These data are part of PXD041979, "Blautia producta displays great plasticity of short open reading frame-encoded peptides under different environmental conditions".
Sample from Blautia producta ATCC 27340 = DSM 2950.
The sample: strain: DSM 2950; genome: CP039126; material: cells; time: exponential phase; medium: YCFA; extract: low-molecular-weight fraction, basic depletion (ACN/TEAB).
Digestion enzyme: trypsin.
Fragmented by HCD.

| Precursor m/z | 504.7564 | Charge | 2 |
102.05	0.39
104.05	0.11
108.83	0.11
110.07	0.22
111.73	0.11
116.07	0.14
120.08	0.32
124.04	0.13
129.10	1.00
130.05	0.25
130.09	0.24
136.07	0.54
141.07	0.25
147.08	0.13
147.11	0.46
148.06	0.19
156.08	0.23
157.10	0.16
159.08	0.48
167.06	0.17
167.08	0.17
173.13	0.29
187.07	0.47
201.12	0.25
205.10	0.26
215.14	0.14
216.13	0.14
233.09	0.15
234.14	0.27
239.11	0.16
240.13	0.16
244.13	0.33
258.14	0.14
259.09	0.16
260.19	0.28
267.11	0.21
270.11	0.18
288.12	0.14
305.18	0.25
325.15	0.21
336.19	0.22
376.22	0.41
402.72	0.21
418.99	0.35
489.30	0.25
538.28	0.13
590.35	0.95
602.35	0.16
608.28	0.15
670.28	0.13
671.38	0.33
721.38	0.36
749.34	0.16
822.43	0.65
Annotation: 147.11 = y1 +K; 234.14 = y2 +S; 305.18 = y3 +A; 376.22 = y4 +A; 489.30 = y5 +I; 590.35 = y6 +T; 721.38 = y7 +M; 822.43 = y8 +T; 187.07 = b2 +GE; 288.12 = b3 +T; 129.10 = y1-H2O; 130.09 = y1-NH3; 216.13 = y2-H2O; 402.72 = y8-H2O 2+; 270.11 = b3-H2O; 159.08 = a2; 102.05 = imm. E; 104.05 = imm. M
Candidates, best first:
1. GETMTIAASK	confident
Elemental formula: C41H73N11O16S
Share of listed intensity explained: 48%
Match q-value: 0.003
Taxon: Blautia producta
Order not fixed by the main ion series: G1-E2